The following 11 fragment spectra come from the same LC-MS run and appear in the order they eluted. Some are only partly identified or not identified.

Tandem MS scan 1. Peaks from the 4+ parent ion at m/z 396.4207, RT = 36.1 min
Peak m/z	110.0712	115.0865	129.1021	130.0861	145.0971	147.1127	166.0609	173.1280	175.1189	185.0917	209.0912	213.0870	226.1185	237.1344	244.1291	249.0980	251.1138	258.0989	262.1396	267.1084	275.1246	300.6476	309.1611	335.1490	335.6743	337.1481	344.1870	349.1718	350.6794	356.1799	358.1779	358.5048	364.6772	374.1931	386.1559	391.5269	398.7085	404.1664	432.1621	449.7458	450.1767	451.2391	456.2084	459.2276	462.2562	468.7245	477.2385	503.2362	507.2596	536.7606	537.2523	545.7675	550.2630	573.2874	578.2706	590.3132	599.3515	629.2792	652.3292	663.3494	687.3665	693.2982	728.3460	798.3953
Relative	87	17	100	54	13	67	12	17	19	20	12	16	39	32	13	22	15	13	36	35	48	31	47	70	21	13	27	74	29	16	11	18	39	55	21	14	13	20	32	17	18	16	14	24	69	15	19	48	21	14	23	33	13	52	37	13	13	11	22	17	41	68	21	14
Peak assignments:
175.1189	y1 +R
629.2792	y5-H2O
110.0712	imm. H
Top candidate: SSSLDGDHHDGYHR [60%]
Looks chimeric with: VHHEPQLSDK (3+, m/z 397.20): y1 147.1127, b2 237.1344, y2 262.1396, y3 349.1718, b3 374.1931, y4 462.2562, b4 503.2362, y5 590.3132, y6 687.3665, b6 728.3460

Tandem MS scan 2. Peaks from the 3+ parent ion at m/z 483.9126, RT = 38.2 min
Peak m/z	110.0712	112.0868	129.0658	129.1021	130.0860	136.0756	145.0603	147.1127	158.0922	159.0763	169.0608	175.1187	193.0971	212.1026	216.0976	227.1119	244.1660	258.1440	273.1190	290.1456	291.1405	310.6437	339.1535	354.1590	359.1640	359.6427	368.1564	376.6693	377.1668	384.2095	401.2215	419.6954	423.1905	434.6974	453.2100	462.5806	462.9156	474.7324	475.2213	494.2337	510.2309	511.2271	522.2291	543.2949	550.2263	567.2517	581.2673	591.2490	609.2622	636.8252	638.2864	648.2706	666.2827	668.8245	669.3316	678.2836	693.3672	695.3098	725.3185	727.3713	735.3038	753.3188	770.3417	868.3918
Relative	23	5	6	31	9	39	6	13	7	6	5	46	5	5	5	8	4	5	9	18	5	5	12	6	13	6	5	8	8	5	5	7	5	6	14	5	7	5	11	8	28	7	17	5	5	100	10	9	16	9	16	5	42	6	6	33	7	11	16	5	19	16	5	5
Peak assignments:
147.1127	y1 +K
423.1905	y3 +M(ox)E
212.1026	y3^2
668.8245	y10^2
129.1021	y1-H2O
130.0860	y1-NH3
258.1440	y2-H2O
453.2100	y7-NH3^2
636.8252	y10-CH4SO^2
384.2095	b6-H2O^2
462.5806	prec-CH4SO^3
112.0868	imm. R-NH3
462.9156	prec-CH4SO^3 M+1
669.3316	y10^2 M+1
Top candidate: IEREKEELM(ox)EK [90%]
Looks chimeric with: SRDYSGSQGGYDR (3+, m/z 483.21): y1 175.1187, y2 290.1456, y4 510.2309, b4 522.2291, y5 567.2517, b5 609.2622, b6 666.2827, y6 695.3098, b7 753.3188

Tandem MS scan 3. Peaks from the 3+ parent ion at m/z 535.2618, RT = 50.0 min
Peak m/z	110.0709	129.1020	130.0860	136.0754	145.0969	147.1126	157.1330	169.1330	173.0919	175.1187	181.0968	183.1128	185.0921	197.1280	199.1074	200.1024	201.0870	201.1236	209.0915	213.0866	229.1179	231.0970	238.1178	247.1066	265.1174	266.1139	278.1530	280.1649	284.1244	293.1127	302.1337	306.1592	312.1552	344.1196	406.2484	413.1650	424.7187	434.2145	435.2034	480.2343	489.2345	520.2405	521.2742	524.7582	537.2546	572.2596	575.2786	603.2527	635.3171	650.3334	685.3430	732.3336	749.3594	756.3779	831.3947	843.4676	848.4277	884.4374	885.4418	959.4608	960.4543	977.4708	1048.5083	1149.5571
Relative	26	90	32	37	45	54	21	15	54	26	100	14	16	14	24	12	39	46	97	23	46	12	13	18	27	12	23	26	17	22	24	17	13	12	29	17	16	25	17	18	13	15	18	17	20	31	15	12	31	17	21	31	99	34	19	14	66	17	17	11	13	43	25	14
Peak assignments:
147.1126	y1 +K
278.1530	y2 +M
406.2484	y3 +K
521.2742	y4 +D
635.3171	y5 +N
749.3594	y6 +N
848.4277	y7 +V
424.7187	y7^2
977.4708	y8 +E
489.2345	y8^2
1048.5083	y9 +A
524.7582	y9^2
1149.5571	y10 +T
575.2786	y10^2
129.1020	y1-H2O
130.0860	y1-NH3
732.3336	y6-NH3
831.3947	y7-NH3
959.4608	y8-H2O
480.2343	y8-H2O^2
209.0915	b2-H2O
199.1074	a2
284.1244	internal-ETA-H2O
302.1337	internal-ETA
344.1196	internal-NND
Top candidate: EPVETAEVNNDKMK [90%]
Looks chimeric with: LAQALHEMR (2+, m/z 534.78): y1 175.1187, y2 306.1592, y3 435.2034, y4 572.2596, y5 685.3430, y6 756.3779, y7 884.4374

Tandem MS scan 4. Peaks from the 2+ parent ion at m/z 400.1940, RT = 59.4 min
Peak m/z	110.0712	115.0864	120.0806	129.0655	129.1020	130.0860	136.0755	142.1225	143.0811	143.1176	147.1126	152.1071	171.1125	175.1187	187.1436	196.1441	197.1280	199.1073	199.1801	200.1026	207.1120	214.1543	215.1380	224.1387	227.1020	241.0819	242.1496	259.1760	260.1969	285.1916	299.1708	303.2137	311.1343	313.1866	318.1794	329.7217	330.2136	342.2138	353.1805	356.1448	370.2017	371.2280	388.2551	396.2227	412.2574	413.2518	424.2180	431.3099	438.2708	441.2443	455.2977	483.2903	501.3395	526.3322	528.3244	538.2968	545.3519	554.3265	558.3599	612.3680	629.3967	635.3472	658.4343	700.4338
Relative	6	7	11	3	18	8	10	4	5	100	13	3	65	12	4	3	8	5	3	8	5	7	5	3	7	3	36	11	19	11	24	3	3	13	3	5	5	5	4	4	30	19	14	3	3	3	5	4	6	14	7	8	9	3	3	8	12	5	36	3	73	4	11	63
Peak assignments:
147.1126	y1 +K
412.2574	y4 +PPA
129.1020	y1-H2O
130.0860	y1-NH3
241.0819	b2-H2O
Top candidate: EEEPPAK [85%]
Looks chimeric with: VAAGLQIK (2+, m/z 400.25): b2 171.1125, b3 242.1496, y2 260.1969, b4 299.1708, y3 388.2551, y4 501.3395, y5 558.3599, y6 629.3967, y7 700.4338

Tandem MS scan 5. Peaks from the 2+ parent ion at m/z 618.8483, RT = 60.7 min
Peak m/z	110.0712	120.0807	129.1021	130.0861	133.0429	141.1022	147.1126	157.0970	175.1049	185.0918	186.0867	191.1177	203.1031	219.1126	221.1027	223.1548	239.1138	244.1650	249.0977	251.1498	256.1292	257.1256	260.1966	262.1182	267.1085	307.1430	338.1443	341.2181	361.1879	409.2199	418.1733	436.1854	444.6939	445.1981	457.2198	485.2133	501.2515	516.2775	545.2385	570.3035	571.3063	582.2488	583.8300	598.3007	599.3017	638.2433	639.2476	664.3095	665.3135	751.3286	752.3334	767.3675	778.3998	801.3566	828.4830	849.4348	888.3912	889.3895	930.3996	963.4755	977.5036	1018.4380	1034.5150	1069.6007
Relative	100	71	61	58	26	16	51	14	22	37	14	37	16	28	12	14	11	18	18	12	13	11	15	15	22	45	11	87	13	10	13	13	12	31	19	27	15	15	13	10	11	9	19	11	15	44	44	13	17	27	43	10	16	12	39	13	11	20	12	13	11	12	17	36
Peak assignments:
147.1126	y1 +K
260.1966	y2 +L
828.4830	y8
409.2199	b4
767.3675	b8
977.5036	b10 +PL
129.1021	y1-H2O
130.0861	y1-NH3
244.1650	a3
110.0712	imm. H
Top candidate: GLTHPSSSPLLK [90%]

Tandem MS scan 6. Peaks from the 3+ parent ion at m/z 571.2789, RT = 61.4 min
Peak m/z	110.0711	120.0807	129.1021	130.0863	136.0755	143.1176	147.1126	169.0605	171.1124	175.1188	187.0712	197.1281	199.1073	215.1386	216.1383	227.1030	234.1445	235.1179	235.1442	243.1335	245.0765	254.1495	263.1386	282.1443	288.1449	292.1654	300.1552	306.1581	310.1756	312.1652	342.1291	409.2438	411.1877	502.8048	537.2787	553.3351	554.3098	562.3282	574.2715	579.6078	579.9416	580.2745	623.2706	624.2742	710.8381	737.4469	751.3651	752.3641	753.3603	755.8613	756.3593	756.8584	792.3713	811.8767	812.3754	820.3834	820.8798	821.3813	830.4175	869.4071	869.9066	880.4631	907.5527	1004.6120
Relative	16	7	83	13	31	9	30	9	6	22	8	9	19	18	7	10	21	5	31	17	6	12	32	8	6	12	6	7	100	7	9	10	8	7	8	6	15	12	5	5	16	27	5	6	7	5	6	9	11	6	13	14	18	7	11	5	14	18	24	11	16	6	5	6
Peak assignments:
175.1188	y1 +R
306.1581	y2 +M
710.8381	y11^2
792.3713	y12^2 +Y
292.1654	b2 +KY
574.2715	b9-NH3^2
136.0755	imm. Y
Top candidate: KYEETREEVLEMR [90%]

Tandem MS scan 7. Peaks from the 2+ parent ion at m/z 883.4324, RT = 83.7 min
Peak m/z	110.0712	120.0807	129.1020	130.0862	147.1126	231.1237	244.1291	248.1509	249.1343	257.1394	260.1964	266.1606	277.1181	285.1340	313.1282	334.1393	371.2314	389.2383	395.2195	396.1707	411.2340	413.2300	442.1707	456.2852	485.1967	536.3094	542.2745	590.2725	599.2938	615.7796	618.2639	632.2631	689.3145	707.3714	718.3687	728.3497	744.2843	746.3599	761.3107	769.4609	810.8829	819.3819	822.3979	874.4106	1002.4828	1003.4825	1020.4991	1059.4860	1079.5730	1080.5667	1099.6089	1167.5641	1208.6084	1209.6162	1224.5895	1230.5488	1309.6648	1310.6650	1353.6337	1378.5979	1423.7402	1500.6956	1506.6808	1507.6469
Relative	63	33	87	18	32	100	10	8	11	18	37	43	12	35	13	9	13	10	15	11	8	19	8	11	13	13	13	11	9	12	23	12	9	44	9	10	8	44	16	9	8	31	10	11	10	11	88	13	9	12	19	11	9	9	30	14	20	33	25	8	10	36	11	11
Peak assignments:
147.1126	y1 +K
260.1964	y2 +L
389.2383	y3 +E
536.3094	y4 +F
707.3714	y6 +GN
822.3979	y7 +D
1020.4991	y9 +PT
1167.5641	y10 +F
1224.5895	y11 +G
1353.6337	y12 +E
1500.6956	y13 +F
819.3819	y14^2 +H
266.1606	b2 +KH
413.2300	b3 +F
542.2745	b4 +E
599.2938	b5 +G
746.3599	b6 +F
1059.4860	b9 +PTD
1230.5488	b11 +GN
615.7796	b11^2
689.3145	b12^2 +F
129.1020	y1-H2O
130.0862	y1-NH3
371.2314	y3-H2O
1002.4828	y9-H2O
248.1509	b2-H2O
249.1343	b2-NH3
395.2195	b3-H2O
728.3497	b6-H2O
718.3687	a6
257.1394	internal-HF-CO
277.1181	internal-FE
285.1340	internal-HF
334.1393	internal-FEG
485.1967	internal-PTDGN
632.2631	internal-PTDGNF
110.0712	imm. H
120.0807	imm. F
1003.4825	y9-H2O M+1
Top candidate: KHFEGFPTDGNFELK [99%]

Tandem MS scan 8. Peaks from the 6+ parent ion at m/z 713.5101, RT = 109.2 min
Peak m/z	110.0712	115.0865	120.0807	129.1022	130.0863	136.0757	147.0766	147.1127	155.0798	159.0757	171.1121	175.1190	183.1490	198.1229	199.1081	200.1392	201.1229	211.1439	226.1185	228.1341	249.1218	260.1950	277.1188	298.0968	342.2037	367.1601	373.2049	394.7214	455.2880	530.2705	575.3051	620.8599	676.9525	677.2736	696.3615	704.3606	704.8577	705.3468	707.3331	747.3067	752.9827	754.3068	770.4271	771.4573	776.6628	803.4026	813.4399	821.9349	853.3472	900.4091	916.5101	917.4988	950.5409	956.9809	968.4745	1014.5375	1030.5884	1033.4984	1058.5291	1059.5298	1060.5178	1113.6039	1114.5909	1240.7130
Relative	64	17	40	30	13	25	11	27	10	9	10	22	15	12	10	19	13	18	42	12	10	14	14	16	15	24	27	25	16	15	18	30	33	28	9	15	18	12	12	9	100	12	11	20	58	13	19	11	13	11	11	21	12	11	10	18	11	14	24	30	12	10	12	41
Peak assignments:
147.1127	y1 +K
260.1950	y2 +L
770.4271	y6
917.4988	y7 +F
1030.5884	y8 +I
1240.7130	y10 +PL
620.8599	y10^2
298.0968	b2 +HC(cam)
853.3472	b15^2
676.9525	b18^3 +HAD
752.9827	b20^3 +LD
776.6628	b21^3 +A
129.1022	y1-H2O
130.0863	y1-NH3
110.0712	imm. H
120.0807	imm. F
Top candidate: HC(cam)C(cam)GIAQMHEHSSLGHADLDALQQNPQPLIFHIEMLK [90%]

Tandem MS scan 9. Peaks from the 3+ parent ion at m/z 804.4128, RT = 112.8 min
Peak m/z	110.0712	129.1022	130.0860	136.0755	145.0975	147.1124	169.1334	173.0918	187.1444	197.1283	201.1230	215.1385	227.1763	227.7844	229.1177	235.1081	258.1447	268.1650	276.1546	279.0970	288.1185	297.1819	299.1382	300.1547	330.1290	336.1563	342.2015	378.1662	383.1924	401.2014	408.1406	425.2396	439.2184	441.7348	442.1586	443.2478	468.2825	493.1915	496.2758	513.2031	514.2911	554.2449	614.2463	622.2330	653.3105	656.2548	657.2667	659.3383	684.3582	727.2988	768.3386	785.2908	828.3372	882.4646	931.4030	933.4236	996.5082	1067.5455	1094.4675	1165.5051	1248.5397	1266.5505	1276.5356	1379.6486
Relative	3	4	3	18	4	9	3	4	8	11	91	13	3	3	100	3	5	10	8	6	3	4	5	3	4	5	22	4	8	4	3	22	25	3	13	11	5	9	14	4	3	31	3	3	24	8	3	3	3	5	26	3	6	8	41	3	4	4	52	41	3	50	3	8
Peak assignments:
684.3582	y5
882.4646	y7 +PT
441.7348	y7^2
996.5082	y8 +N
1067.5455	y9 +A
229.1177	b2 +LD
342.2015	b3 +L
201.1230	a2
300.1547	internal-DLA
110.0712	imm. H
Top candidate: LDLAASAAHTFFVANPTHLQMR [90%]
Looks chimeric with: DLLTAYYDVDYEK (2+, m/z 804.38): y1 147.1124, y2 276.1546, y3 439.2184, b4 443.2478, b5 514.2911, y4 554.2449, y5 653.3105, y6 768.3386, y7 931.4030, y8 1094.4675, y9 1165.5051, y10 1266.5505

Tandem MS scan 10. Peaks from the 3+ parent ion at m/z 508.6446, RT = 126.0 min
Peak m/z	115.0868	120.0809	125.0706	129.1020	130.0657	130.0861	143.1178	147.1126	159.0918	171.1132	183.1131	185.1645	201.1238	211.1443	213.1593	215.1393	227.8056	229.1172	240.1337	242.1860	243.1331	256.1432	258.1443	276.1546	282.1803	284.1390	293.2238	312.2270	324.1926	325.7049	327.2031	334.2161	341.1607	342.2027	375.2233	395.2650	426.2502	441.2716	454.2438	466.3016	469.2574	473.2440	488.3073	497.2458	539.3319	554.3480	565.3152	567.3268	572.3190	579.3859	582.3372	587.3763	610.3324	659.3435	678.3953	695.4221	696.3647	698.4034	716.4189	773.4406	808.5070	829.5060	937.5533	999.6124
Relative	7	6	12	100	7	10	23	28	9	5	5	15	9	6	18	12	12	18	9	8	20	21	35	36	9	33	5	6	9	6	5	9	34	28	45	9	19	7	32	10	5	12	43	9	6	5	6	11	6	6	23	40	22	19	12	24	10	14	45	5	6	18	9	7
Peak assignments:
147.1126	y1 +K
276.1546	y2 +E
375.2233	y3 +V
488.3073	y4 +L
587.3763	y5 +V
716.4189	y6 +E
829.5060	y7 +L
999.6124	y9 +GL
242.1860	b2 +LK
582.3372	b5 +PWG
695.4221	b6 +L
808.5070	b7 +L
937.5533	b8 +E
129.1020	y1-H2O
130.0861	y1-NH3
258.1443	y2-H2O
130.0657	y2-NH3^2
698.4034	y6-H2O
565.3152	b5-NH3
678.3953	b6-NH3
554.3480	a5
312.2270	internal-VLV
324.1926	internal-LEV-H2O
341.1607	internal-PWG
342.2027	internal-LEV
441.2716	internal-EVLV
454.2438	internal-PWGL
469.2574	internal-KPWG
567.3268	internal-PWGLL
159.0918	imm. W
Top candidate: LKPWGLLEVLVEK [99%]

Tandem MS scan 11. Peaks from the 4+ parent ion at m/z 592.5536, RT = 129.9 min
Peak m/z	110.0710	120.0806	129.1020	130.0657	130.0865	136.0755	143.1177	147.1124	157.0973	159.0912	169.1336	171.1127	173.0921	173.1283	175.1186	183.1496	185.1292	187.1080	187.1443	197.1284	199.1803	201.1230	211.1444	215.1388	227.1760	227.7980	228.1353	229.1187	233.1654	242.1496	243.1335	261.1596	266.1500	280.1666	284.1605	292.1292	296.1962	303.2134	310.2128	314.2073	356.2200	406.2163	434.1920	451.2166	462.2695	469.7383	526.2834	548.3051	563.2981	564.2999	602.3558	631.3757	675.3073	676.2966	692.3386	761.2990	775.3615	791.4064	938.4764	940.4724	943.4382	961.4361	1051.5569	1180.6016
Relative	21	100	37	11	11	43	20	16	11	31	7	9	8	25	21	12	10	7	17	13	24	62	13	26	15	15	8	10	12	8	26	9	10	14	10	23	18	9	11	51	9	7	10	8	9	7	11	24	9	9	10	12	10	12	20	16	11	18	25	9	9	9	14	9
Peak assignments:
175.1186	y1 +R
303.2134	y2 +K
563.2981	y4 +ME
692.3386	y5 +E
791.4064	y6 +V
938.4764	y7 +F
469.7383	y7^2
1051.5569	y8 +I
526.2834	y8^2
1180.6016	y9 +E
961.4361	b8
675.3073	y5-NH3
296.1962	internal-LSL-H2O
314.2073	internal-LSL
356.2200	internal-LLE
120.0806	imm. F
Top candidate: C(cam)KLEDDLSLLEIFVEMEKR [99%]

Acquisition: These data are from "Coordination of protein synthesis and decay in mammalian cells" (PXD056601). The sample derives from Mus musculus. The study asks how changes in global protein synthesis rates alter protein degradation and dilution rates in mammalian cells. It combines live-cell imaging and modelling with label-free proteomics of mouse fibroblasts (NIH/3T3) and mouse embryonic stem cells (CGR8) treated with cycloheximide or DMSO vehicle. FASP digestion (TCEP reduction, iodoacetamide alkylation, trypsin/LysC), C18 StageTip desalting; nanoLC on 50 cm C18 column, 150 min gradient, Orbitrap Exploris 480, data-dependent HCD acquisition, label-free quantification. Digestion of the proteins employed trypsin. Spectra were acquired by HCD fragmentation; the instrument was Orbitrap Exploris 480.